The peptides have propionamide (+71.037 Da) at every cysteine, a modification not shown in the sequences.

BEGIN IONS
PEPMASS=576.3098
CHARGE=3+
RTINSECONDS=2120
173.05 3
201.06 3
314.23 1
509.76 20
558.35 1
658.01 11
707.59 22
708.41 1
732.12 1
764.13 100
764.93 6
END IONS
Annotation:
- 658.01: y11++
- 707.59: y12++ +V
- 764.13: y13++ +I
- 509.76: y13+++
- 201.06: b2 +TV
- 314.23: b3 +I
- 173.05: a2
Match: TVIVNM(+15.99)DLAHQTLQK, uncertain, 60%

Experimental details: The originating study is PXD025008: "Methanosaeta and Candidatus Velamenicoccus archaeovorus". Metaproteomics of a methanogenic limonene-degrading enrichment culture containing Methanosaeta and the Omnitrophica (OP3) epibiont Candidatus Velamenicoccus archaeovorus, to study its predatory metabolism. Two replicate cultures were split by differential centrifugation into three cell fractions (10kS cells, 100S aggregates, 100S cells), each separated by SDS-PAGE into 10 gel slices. Sample details: run type: fraction series; organism: Methanosaeta and Candidatus Velamenicoccus archaeovorus (enrichment culture); material: cells; medium: methanogenic medium with limonene as carbon source; fraction: gel slice 02. Digestion enzyme: trypsin. The mass spectrometer used was LTQ Orbitrap Velos, with CID as the fragmentation method. Fragment masses are of low resolution, good to about 0.5 m/z.